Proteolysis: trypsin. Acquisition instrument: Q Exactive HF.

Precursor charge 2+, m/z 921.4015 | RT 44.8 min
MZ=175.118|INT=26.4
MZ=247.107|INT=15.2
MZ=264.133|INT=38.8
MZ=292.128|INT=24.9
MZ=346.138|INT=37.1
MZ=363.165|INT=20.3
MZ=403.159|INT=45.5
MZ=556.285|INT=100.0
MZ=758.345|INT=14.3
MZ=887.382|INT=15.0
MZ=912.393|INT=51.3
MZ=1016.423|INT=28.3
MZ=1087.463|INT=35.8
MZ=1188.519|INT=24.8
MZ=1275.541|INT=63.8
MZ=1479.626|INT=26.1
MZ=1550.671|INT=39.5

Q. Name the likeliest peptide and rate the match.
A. QYAGFSTAEESN(+0.98)AFYR - 0.99

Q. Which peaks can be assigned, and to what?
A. y1 at 175.118 | a2 at 264.133 | b2 at 292.128 | b3-17 at 346.138 | b3 at 363.165 | b4-17 at 403.159 | y4 at 556.285 | y6 at 758.345 | y7 at 887.382 | parent-18(2+) at 912.393 | y8 at 1016.423 | y9 at 1087.463 | y10 at 1188.519 | y11 at 1275.541 | y13 at 1479.626 | y14 at 1550.671

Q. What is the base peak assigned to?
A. The peak at m/z 556.285 is assigned to y4, which represents the last 4 residues (AFYR), charge 1+.

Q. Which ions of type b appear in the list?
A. b2 and b3.

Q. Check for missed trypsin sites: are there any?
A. No site was missed.